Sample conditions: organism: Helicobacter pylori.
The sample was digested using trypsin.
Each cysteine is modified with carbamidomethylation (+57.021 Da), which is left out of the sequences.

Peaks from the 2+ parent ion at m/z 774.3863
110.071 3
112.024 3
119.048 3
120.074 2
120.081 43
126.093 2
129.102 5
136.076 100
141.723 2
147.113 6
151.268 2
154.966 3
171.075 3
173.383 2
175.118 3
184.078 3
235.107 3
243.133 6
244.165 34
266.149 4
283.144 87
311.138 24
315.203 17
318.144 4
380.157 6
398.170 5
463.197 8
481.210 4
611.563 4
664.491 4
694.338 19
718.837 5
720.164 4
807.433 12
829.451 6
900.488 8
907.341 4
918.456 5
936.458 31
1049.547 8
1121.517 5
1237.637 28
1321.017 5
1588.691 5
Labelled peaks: 147.11 y1 +K, 244.17 y2 +P, 315.20 y3 +A, 694.34 y6 +SEY, 936.46 y8 +EI, 1049.55 y9 +I, 1237.64 y11 +ST, 311.14 b2 +YF, 398.17 b3 +S, 129.10 y1-H2O, 918.46 y8-H2O, 380.16 b3-H2O, 481.21 b4-H2O, 283.14 a2, 235.11 internal FS, 243.13 internal IE, 120.08 Imm-F, 136.08 Imm-Y
Suggested sequence: YFSTIEISEYAPK
Conf.: secure, 99%
PTMs: none
Calculated monoisotopic mass: 1546.7555 Da
Explained intensity: 80%
Cleavages seen: 8 of 12